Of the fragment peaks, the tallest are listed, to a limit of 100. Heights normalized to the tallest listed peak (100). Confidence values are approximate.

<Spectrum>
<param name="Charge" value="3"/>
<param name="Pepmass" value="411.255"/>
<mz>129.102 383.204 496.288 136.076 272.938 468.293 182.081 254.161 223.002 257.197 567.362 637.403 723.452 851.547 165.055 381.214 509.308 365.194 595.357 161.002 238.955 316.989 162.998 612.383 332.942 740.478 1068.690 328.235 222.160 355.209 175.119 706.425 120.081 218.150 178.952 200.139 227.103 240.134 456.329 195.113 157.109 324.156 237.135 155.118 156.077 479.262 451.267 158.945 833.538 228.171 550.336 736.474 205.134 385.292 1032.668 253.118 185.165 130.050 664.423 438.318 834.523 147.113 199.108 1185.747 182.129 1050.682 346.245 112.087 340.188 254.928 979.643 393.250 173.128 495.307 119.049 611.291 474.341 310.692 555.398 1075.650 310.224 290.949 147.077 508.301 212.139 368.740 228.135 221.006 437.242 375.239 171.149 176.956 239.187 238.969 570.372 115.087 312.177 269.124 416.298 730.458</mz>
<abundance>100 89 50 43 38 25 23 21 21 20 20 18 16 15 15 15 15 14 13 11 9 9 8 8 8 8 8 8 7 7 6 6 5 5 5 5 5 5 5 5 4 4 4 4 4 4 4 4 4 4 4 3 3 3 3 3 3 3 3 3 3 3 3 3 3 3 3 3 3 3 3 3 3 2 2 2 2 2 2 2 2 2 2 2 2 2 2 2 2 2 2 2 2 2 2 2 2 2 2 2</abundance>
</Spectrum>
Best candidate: RPEIVKKKAY (99%)
Modifications: none
Formula: C57H98N16O14
Theoretical neutral mass: 1230.7448 Da
Matched intensity: 55%
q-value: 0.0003
Protein match: Pleiotropic regulator 1 (plrg-1, G5EEL2)
Location: 485-494
Organism: Caenorhabditis elegans
Neutral mass: 1230.743 Da
Order taken from the database: none
Marked peaks: 112.087 -> imm R-NH3, 136.076 -> imm Y, 182.081 -> y1+, 199.108 -> internal PE-CO, 200.139 -> internal KA, 227.103 -> internal PE, 228.171 -> internal VK, 237.135 -> b2-NH3+, 240.134 -> b4-NH3++, 253.118 -> y2+, 254.161 -> b2+, 257.197 -> internal KK, 310.692 -> y5-NH3++, 328.235 -> internal KKA, 340.188 -> internal PEI, 355.209 -> a3+, 365.194 -> b3-H2O+, 368.740 -> y6++, 381.214 -> y3+, 383.204 -> b3+, 385.292 -> internal KKK, 456.329 -> internal KKKA, 468.293 -> a4+, 479.262 -> b4-NH3+, 496.288 -> b4+, 509.308 -> y4+, 567.362 -> a5+, 595.357 -> b5+, 637.403 -> y5+, 706.425 -> b6-NH3+, 723.452 -> b6+, 736.474 -> y6+, 833.538 -> b7-H2O+, 834.523 -> b7-NH3+, 851.547 -> b7+, 979.643 -> b8+, 1032.668 -> b9-H2O+, 1050.682 -> b9+, 1075.650 -> y9+

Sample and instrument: The analysed material came from Caenorhabditis elegans. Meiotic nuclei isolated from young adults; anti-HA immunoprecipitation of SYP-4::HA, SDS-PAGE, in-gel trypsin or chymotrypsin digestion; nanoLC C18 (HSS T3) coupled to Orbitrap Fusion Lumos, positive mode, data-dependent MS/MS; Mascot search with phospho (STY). Sample conditions: strain: syp-4::ha(ie29); gfp::cosa-1(meIs8); genotype: HA-tagged SYP-4, GFP-tagged COSA-1; material: meiotic nuclei from germline; time: young adult (48 hours after L1); medium: peptone-enriched nematode growth medium with E. coli OP50; treatment: bait: anti-HA antibody (SYP-4::HA); extract: anti-HA immunoprecipitation, in-gel digestion. Proteolysis: chymotrypsin.